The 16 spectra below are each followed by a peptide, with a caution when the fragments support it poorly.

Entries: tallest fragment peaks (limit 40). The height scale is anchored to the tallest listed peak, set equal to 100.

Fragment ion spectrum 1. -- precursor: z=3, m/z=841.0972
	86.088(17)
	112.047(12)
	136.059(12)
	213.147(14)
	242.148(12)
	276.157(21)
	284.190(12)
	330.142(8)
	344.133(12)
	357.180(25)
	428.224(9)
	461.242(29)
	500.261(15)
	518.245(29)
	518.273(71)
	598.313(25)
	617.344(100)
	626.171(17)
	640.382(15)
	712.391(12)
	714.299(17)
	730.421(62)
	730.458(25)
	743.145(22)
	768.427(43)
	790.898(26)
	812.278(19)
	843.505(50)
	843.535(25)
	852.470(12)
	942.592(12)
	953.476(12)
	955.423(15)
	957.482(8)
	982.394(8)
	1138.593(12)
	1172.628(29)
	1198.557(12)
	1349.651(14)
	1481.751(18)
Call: VALQDAGLSVS[Phospho]DIDDVILVGGQTR
Probability: 0.65
Runners-up: VALQDAGLS[Phospho]VSDIDDVILVGGQTR - 0.25
Positional isomers that this scan does not fully resolve.
What each peak is (first sequence): {"y_4": 461.242, "y_5": 518.273, "y_6": 617.344, "y_7": 730.421, "y_8": 843.505, "y_9": 942.592, "y_11": 1172.628, "b_6": 598.313, "b_8": 768.427, "b_13": 1349.651, "y_5-H2O": 500.261, "y_18-H2O²⁺": 953.476, "b_12-H3PO4": 1138.593, "int. LQ": 242.148, "int. LQD": 357.180}

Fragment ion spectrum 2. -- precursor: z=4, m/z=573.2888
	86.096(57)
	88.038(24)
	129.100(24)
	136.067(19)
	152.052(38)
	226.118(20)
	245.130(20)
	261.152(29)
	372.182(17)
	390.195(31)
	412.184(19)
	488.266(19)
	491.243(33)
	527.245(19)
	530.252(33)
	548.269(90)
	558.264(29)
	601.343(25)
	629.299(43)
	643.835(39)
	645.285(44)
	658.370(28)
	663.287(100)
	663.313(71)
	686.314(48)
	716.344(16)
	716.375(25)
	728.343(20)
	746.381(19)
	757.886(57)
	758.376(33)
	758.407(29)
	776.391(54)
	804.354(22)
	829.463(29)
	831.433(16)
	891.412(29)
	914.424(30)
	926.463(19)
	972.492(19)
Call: DAKDQAGIDKIMIDLDGTENK
Probability: 0.99
PTMs: none
Molecular formula: C95H160N26O37S
What each peak is: {"y_2": 261.152, "y_3": 390.195, "y_4": 491.243, "y_5": 548.269, "y_6": 663.287, "y_7": 776.391, "y_8": 891.412, "y_13²⁺": 746.381, "y_15²⁺": 831.433, "b_5": 558.264, "b_6": 629.299, "b_7": 686.314, "b_9": 914.424, "b_12²⁺": 643.835, "b_14²⁺": 757.886, "y_3-H2O": 372.182, "y_5-H2O": 530.252, "y_6-H2O": 645.285, "y_7-H2O": 758.376, "b_4-H2O": 412.184, "a_1": 88.038, "imm. L/I": 86.096}

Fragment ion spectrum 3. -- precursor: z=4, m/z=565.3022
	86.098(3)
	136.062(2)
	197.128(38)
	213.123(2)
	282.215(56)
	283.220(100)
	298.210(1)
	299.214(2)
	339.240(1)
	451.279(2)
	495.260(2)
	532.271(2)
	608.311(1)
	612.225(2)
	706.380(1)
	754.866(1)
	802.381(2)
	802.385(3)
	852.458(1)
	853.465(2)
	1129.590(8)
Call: RPIQDLEHEPIKPLDNSEK
Probability: 0.60
What each peak is: {"y_7": 802.385, "b_7": 852.458, "b_8²⁺": 495.260, "b_10²⁺": 608.311, "b_6-NH3": 706.380, "p²⁺": 1129.590, "imm. L/I": 86.098}

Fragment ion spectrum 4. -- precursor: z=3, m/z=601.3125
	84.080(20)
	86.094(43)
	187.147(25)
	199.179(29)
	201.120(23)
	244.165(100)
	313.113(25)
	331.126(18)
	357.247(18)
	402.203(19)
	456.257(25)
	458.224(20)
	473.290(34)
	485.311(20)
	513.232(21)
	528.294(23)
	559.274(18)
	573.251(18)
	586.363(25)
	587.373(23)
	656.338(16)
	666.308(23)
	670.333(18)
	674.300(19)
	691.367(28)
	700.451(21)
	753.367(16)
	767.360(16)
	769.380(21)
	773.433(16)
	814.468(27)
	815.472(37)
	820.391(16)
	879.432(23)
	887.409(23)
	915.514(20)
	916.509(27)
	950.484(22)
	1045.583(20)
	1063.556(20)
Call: GGDTVTLNETDLTQIPK
Probability: 0.90
PTMs: none
Molecular formula: C76H128N20O30
What each peak is: {"y_2": 244.165, "y_3": 357.247, "y_4": 485.311, "y_5": 586.363, "y_7": 814.468, "y_8": 915.514, "b_4": 331.126, "b_9": 887.409, "b_4-H2O": 313.113, "b_6-H2O": 513.232, "int. TLNE": 458.224, "imm. K-NH3": 84.080, "imm. L/I": 86.094}

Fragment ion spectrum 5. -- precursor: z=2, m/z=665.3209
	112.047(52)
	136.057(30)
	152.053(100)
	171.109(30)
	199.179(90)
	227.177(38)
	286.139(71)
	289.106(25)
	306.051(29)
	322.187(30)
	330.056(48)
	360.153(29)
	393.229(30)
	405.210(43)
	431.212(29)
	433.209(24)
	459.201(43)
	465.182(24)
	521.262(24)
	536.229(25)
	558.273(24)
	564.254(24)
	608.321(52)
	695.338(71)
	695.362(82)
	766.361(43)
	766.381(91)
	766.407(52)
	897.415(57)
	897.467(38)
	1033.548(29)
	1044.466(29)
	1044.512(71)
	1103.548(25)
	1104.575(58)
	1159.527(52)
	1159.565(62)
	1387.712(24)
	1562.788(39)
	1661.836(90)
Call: AVDFMASSQAFR
Probability: 0.99
PTMs: none
Molecular formula: C58H88N16O18S
What each peak is: {"y_2": 322.187, "y_3": 393.229, "y_5": 608.321, "y_6": 695.338, "y_7": 766.381, "y_8": 897.415, "y_9": 1044.512, "y_10": 1159.527, "b_3": 286.139, "b_4": 433.209, "b_5": 564.254, "int. DFMA": 465.182}

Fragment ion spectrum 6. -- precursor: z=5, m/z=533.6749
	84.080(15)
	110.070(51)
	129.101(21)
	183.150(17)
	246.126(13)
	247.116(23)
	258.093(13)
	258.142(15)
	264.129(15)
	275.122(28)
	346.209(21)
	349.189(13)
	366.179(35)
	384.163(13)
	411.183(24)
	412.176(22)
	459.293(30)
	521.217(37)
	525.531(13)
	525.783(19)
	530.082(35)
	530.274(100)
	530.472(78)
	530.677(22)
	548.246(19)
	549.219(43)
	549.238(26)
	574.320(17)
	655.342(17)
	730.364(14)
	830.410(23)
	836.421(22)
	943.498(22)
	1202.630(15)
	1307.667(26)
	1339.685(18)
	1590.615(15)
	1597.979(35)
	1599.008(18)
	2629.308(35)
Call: QYHHPLAIHLDHHTKFDDIAQK
Probability: 0.90
PTMs: none
Molecular formula: C121H178N36O33
What each peak is: {"y_3": 346.209, "y_4": 459.293, "y_5": 574.320, "y_7": 836.421, "y_10": 1202.630, "y_11": 1339.685, "y_2-NH3": 258.142, "b_3-H2O": 411.183, "b_4-H2O": 548.246, "b_4-NH3": 549.219, "b_7-NH3": 830.410, "b_11-H2O": 1307.667, "a_2": 264.129, "p-H2O⁵⁺": 530.082, "p-NH3⁵⁺": 530.274, "int. HLD": 366.179, "imm. H": 110.070, "p-NH3⁵⁺ 13C": 530.472, "p-NH3⁵⁺ 13C2": 530.677}

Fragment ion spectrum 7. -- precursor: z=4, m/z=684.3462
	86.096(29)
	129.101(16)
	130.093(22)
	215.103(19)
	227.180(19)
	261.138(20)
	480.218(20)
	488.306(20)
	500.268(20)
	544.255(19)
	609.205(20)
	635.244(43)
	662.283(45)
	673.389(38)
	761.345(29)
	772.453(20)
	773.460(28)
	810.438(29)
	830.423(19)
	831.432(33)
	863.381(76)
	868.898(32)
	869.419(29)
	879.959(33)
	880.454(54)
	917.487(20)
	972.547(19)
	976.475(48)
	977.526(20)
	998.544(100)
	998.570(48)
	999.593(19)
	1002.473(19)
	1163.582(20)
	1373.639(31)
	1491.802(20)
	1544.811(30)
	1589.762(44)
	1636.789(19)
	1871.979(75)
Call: NRSNT[Phospho]PILVDGKDVM[Oxidation]PEVNAVLEK
Probability: 0.75
Runners-up: NRS[Phospho]NTPILVDGKDVM[Oxidation]PEVNAVLEK - 0.15
Positional isomers that this scan does not fully resolve.
What each peak is (first sequence): {"y_4": 488.306, "y_6": 673.389, "y_7": 772.453, "y_9": 998.544, "y_14": 1544.811, "y_15²⁺": 830.423, "y_16²⁺": 879.959, "y_17": 1871.979, "b_7": 863.381, "b_8": 976.475, "b_14": 1589.762, "b_15²⁺": 868.898, "y_1-H2O": 129.101, "b_8-NH3²⁺": 480.218, "b_14-H3PO4": 1491.802, "int. VD": 215.103, "imm. L/I": 86.096, "y_16²⁺ 13C": 880.454}

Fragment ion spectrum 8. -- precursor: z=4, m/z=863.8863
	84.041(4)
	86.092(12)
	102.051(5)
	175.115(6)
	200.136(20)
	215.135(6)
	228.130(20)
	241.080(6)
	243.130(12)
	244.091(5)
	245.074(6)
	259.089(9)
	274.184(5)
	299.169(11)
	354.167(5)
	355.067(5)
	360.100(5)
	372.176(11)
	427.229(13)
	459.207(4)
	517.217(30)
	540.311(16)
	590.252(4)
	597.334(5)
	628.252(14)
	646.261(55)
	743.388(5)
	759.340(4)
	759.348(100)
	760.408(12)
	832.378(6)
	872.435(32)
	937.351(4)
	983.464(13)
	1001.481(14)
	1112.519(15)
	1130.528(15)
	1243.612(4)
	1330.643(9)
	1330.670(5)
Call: NIAQLGYDEDEDQEELEMSLEEIIEY[Phospho]VR
Probability: 0.99
PTMs: phosphorylation on Y26
Molecular formula: C144H223N34O60PS
What each peak is: {"y_2": 274.184, "y_3": 517.217, "y_4": 646.261, "y_5": 759.340, "y_6": 872.435, "y_7": 1001.481, "y_8": 1130.528, "y_9": 1243.612, "y_10": 1330.643, "b_2": 228.130, "b_3": 299.169, "b_4": 427.229, "b_5": 540.311, "b_6": 597.334, "b_7": 760.408, "y_4-H2O": 628.252, "y_7-H2O": 983.464, "y_8-H2O": 1112.519, "a_2": 200.136, "int. DQ": 244.091, "int. EEL-H2O": 354.167, "int. EEL": 372.176, "int. SLEE": 459.207}

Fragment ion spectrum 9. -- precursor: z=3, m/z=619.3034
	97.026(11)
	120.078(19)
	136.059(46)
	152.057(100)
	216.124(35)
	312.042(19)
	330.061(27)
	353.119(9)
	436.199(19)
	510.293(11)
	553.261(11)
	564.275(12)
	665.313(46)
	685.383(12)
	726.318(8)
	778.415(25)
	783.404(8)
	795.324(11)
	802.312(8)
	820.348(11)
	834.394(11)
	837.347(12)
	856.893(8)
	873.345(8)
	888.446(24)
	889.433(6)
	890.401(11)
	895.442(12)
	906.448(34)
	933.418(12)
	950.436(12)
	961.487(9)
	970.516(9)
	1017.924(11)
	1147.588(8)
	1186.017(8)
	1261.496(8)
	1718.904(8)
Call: GNDFFQQIQLTQC[Carbamidomethyl]TR
Probability: 0.90
PTMs: carbamidomethylation on C13
Molecular formula: C79H122N24O26S
What each peak is: {"y_3": 436.199, "y_5": 665.313, "y_7": 906.448, "y_9": 1147.588, "b_7": 837.347, "b_8": 950.436, "y_7-H2O": 888.446, "y_7-NH3": 889.433, "y_13-NH3²⁺": 834.394, "b_8-NH3": 933.418, "imm. F": 120.078}

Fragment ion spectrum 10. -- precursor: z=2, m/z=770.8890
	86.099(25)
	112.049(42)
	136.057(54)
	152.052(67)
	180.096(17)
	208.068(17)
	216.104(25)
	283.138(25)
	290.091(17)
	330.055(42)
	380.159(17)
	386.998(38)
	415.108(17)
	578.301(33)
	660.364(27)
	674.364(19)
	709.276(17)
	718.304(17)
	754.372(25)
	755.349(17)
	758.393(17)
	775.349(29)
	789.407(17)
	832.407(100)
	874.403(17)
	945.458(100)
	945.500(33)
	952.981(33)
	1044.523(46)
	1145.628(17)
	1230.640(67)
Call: YFSVVIGGDDVQNK
Probability: 0.90
PTMs: none
Molecular formula: C69H105N17O23
What each peak is: {"y_7": 775.349, "y_9": 945.458, "y_10": 1044.523, "y_12": 1230.640, "b_3-H2O": 380.159, "b_5-H2O": 578.301, "imm. L/I": 86.099}

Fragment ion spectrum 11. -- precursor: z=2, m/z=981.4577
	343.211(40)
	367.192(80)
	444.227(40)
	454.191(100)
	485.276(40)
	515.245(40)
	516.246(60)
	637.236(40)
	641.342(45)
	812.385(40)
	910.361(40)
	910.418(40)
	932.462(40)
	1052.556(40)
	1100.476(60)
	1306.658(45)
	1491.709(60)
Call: ADGINPEELLGNSS[Phospho]AAAPR
Probability: 0.65
Runners-up: ADGINPEELLGNS[Phospho]SAAAPR - 0.25
Positional isomers that this scan does not fully resolve.
What each peak is (first sequence): {"y_3": 343.211, "y_5": 485.276, "y_9": 910.361, "y_14": 1491.709, "y_7-H3PO4": 641.342, "y_9-H3PO4": 812.385, "b_5-NH3": 454.191, "p-H3PO4²⁺": 932.462}

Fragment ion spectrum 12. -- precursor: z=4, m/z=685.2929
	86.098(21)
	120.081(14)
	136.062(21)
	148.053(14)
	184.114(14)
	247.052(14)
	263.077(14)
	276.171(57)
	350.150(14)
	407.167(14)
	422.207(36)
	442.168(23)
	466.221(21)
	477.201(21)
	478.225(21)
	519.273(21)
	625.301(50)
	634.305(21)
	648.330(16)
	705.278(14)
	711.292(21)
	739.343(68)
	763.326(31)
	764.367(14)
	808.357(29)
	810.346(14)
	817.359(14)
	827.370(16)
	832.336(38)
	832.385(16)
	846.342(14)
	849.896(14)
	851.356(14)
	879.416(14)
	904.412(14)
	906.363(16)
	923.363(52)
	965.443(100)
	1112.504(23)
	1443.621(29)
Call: DPHGNIEC[Carbamidomethyl]VQTLDM[Oxidation]M[Oxidation]PENFSDTR
Probability: 0.90
PTMs: carbamidomethylation on C8, oxidation on M14 and oxidation on M15
Molecular formula: C111H172N32O43S3
What each peak is: {"y_2": 276.171, "y_4": 478.225, "y_5": 625.301, "y_6": 739.343, "y_8": 965.443, "b_3": 350.150, "b_4": 407.167, "b_6": 634.305, "b_7": 763.326, "b_8": 923.363, "y_7-NH3": 851.356, "b_8-NH3": 906.363, "int. PHGNI": 519.273, "imm. L/I": 86.098, "imm. F": 120.081}

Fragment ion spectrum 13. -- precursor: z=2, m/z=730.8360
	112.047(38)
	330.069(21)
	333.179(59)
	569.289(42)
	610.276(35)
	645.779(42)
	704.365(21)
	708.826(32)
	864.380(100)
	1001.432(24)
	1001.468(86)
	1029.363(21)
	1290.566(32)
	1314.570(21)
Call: GIASMHC[Carbamidomethyl]SANVGEK
Probability: 0.90
PTMs: carbamidomethylation on C7
Molecular formula: C58H97N19O21S2
What each peak is: {"y_3": 333.179, "y_7": 704.365, "y_8": 864.380, "y_9": 1001.432, "y_11²⁺": 610.276, "y_12": 1290.566, "y_12²⁺": 645.779, "b_13": 1314.570}

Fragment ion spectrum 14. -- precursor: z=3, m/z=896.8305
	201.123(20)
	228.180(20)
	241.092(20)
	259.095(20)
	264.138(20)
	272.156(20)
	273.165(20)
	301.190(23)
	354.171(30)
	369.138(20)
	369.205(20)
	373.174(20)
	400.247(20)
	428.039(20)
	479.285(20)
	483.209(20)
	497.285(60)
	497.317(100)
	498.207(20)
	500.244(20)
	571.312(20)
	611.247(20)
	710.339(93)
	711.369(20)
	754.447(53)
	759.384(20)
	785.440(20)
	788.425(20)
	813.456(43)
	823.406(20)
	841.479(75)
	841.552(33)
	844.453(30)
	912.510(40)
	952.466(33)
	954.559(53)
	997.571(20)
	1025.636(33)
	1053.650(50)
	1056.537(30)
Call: [Gln->pyro-Glu]-QLEEQVLEIESGAILVISGSLPPGVK
Probability: 0.90
PTMs: cyclisation to pyroglutamate on the N-terminus
Molecular formula: C121H202N28O40
What each peak is: {"y_5": 497.317, "y_8": 754.447, "y_9": 841.479, "y_10": 954.559, "y_11": 1053.650, "b_3": 354.171, "b_4": 483.209, "b_6": 710.339, "b_7": 823.406, "b_8": 952.466, "int. IS": 201.123, "int. EE": 259.095}

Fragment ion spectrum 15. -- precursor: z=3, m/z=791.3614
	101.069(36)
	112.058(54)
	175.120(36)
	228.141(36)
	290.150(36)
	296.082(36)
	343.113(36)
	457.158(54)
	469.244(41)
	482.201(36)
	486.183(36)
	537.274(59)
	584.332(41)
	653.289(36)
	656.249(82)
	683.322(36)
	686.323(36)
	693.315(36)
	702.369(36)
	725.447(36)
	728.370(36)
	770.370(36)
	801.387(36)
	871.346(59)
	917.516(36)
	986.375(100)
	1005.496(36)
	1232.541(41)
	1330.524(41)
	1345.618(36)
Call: VETTDGVVQLSGTVDSQAQS[Phospho]DR
Probability: 0.90
PTMs: phosphorylation on S20
Molecular formula: C92H155N28O43P
What each peak is: {"y_1": 175.120, "y_2": 290.150, "y_3": 457.158, "y_5": 656.249, "y_7": 871.346, "y_8": 986.375, "y_12": 1330.524, "y_6-H3PO4": 686.323, "y_12-H3PO4": 1232.541, "y_13-H3PO4": 1345.618}

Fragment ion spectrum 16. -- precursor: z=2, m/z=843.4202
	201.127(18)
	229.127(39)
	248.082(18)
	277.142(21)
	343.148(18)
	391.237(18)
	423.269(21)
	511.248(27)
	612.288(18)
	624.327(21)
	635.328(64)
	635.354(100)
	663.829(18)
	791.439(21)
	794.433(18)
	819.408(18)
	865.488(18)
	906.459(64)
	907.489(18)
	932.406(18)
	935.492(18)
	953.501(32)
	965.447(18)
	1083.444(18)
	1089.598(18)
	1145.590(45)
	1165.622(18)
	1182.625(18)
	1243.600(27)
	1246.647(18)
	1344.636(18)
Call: DILTGS[Phospho]IDGVPDIYK
Probability: 0.80
Runners-up: DILT[Phospho]GSIDGVPDIYK - 0.05
Positional isomers that this scan does not fully resolve.
What each peak is (first sequence): {"y_3": 423.269, "y_5": 635.328, "y_7": 791.439, "y_8": 906.459, "y_11-H3PO4": 1145.590, "y_12-H3PO4": 1246.647, "b_10-H3PO4": 953.501, "a_2": 201.127}

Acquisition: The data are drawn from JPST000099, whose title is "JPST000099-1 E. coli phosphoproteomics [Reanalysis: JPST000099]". Species: Escherichia coli. Digested with trypsin. Instrument for these spectra: TripleTOF 5600.